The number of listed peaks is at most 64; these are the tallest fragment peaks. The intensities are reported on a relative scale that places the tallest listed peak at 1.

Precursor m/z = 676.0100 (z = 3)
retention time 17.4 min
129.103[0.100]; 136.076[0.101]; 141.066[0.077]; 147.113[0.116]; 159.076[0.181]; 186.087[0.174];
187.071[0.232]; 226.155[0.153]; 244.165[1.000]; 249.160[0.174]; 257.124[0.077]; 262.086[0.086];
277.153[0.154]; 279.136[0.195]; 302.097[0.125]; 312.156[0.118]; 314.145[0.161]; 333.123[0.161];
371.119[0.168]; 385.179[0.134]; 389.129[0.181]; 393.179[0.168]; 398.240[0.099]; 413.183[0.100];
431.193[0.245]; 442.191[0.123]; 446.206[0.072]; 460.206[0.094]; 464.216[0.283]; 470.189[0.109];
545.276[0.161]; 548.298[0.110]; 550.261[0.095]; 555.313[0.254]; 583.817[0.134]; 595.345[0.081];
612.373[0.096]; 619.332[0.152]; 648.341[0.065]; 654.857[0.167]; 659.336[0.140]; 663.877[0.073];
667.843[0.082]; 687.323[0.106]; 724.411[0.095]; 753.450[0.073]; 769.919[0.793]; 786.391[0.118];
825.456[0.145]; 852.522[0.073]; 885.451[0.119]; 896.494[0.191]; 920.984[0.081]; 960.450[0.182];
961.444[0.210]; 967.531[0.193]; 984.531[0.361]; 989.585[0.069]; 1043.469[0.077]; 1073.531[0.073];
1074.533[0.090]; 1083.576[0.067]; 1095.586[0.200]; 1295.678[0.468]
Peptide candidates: {"GEDSVPDTVHHVVVPVN[Deamidated]PK": "confident, 99%"}
Mods: deamidation on N17; Calculated mass: 2025.0167 Da; Error: -4.2 ppm; Bonds covered: 11 of 18; From protein: ATP-dependent RNA helicase DDX1 (DDX1, Q92499); Location: 433-451; Organism: Homo sapiens; Observed mass: 2025.008 Da; Order not fixed by the main ion series: G1-E2, P6-D7, T8-H10, P15-N17
Assigned peaks: {"y1-H2O": 129.103, "y1": 147.113, "a2": 159.076, "b2": 187.071, "y2-H2O": 226.155, "y2": 244.165, "b3": 302.097, "int(VPD)": 312.156, "b4-H2O": 371.119, "b4": 389.129, "b5-H2O": 470.189, "int(PDTVH)": 550.261, "y5": 555.313, "y12^2+": 663.877, "int(PDTVHH)": 687.323, "y7": 753.450, "y14^2+": 769.919, "y8": 852.522, "y9": 989.585}

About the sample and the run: The sample was sourced from Homo sapiens. Sample details: run type: fraction series; strain: HEK293; material: cells; fraction: 12. The peptides come from proteins digested with trypsin. Fragmentation was done with HCD.